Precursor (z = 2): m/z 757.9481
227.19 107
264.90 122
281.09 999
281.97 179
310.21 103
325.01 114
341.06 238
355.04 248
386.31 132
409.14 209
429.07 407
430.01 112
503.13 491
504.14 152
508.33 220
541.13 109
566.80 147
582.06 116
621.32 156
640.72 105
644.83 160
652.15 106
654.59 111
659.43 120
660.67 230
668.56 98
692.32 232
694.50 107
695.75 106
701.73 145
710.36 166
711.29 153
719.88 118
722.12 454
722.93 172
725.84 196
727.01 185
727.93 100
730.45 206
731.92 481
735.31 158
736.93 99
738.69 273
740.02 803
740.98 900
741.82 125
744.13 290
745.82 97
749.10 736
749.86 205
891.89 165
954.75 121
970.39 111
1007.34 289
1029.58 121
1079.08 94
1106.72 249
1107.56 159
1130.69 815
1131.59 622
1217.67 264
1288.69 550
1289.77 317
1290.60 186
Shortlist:
1. ILASPVELALVVM[+31.9898]K - 90%
PTMs: dioxidation on M13
Calculated monoisotopic mass: 1513.8790 Da
Error: +1.8 ppm
Intensity explained: 32%
Backbone bonds with an ion: 8 of 13
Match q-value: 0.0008
Source protein: UDP-glucose:glycoprotein glucosyltransferase 1 (UGGT1, Q9NYU2)
Position in protein: 334-347
Organism: Homo sapiens
Precursor neutral mass: 1513.882 Da
Residues whose order the peaks leave open: P5-E7, L8-A9, M13-K14
Peak assignments: y2 (310.21); y3 (409.14); y4 (508.33); y5 (621.32); y10 (1130.69); y11 (1217.67); y12 (1288.69); y12^2 (644.83); b2 (227.19); b7 (710.36); b11 (1106.72); y6 or b7-H2O (692.32); prec-H2O^2 (749.10); b11 iso1 (1107.56); y10 iso1 (1131.59); y12 iso1 (1289.77)

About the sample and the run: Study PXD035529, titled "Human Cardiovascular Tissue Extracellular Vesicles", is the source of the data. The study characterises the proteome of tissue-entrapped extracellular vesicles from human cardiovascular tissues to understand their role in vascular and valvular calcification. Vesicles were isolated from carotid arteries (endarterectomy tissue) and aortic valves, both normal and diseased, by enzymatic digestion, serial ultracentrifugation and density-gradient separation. Experimental condition: organism: Homo sapiens; material: carotid artery tissue extracellular vesicles. Protease: trypsin. MS/MS on Orbitrap Fusion Lumos, fragmentation by CID. Fragment m/z values are accurate only to about 0.5.